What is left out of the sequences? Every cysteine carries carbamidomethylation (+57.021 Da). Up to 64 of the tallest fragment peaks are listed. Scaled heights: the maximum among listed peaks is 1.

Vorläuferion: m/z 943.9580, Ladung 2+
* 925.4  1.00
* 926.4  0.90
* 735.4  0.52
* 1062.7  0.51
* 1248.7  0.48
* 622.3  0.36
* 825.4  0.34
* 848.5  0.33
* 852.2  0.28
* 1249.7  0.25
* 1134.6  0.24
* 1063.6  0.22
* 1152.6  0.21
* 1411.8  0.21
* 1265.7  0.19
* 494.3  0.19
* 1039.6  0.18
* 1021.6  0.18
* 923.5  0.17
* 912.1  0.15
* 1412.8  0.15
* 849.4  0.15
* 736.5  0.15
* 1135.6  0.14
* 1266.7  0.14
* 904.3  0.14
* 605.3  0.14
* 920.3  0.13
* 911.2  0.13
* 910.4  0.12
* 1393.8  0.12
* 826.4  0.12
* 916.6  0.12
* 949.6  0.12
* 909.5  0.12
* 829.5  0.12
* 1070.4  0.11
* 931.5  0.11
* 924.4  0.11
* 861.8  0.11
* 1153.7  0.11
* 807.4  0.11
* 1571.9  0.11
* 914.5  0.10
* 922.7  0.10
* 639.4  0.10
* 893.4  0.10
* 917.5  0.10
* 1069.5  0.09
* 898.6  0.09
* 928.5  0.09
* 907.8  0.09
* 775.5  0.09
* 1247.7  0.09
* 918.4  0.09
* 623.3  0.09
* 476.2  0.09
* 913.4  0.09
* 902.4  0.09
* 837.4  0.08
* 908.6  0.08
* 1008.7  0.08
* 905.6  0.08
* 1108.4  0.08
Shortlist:
1) AIMCYWLTLLQEMSK | 99%
Formula: C85H135N19O23S3
Mass error: -6.7 ppm
Intensity explained: 58%
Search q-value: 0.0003
Source protein: Glycosyl transferase CAP10 domain-containing protein (CHLRE_09g387652v5, A0A2K3DDX1)
Protein positions: 311-325
Species: Chlamydomonas reinhardtii
Neutral mass: 1885.901 Da
Residues the ladder does not order: E12-K15
Labelled peaks: y6 at 735.4 | y9 at 1062.7 | y10 at 1248.7 | y5 at 622.3 | b6 at 825.4 | y7 at 848.5 | y13^2+ at 852.2 | y10 isotope at 1249.7 | b9-H2O at 1134.6 | y9 isotope at 1063.6 | b9 at 1152.6 | y11 at 1411.8 | b10 at 1265.7 | y4 at 494.3 | b8 at 1039.6 | b8-H2O at 1021.6 | y11 isotope at 1412.8 | y7 isotope at 849.4 | y6 isotope at 736.5 | b9-H2O isotope at 1135.6 | b10 isotope at 1266.7 | y5-NH3 at 605.3 | b11 at 1393.8 | b6 isotope at 826.4 | y8 at 949.6 | y8-H2O at 931.5 | b9 isotope at 1153.7 | b6-H2O at 807.4 | y12 at 1571.9 | b5 at 639.4 | b10-H2O at 1247.7 | y5 isotope at 623.3 | b4 at 476.2 | y14^2+ at 908.6

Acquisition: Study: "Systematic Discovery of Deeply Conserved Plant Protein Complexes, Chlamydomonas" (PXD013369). The analysed material came from Chlamydomonas reinhardtii. Protein digestion was performed with trypsin. MS2 resolution: low (0.5 m/z tolerance).